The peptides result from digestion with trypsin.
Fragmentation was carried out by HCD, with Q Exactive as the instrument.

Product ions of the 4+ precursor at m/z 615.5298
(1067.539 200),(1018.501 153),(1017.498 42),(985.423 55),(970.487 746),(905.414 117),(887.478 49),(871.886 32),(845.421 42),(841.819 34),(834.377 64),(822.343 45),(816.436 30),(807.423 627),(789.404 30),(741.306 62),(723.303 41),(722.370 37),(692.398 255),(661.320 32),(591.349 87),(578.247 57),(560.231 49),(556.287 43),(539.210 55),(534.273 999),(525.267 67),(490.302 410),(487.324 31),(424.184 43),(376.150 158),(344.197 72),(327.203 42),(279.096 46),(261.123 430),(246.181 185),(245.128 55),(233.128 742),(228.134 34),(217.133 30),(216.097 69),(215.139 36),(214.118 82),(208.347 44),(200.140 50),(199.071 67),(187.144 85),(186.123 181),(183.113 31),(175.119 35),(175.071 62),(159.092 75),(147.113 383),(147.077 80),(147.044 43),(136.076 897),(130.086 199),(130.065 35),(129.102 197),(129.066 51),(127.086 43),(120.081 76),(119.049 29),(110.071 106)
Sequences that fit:
#1 SSQVWEGHDMDHYADDVAAVVK	probable, 90%
Modifications: none
Elemental formula: C106H155N29O37S
Monoisotopic mass: 2458.0859 Da
Error: +1.7 ppm
Peak identities:
ion	m/z
immonium H	110.07
y1-H2O	129.10
y1-NH3	130.09
immonium Y	136.08
a2	147.08
y1	147.11
immonium W	159.09
b2	175.07
y2	246.18
y5	487.32
y8	816.44
b14^2	822.34
y15-H2O^2	834.38
y16^2	871.89
y9	887.48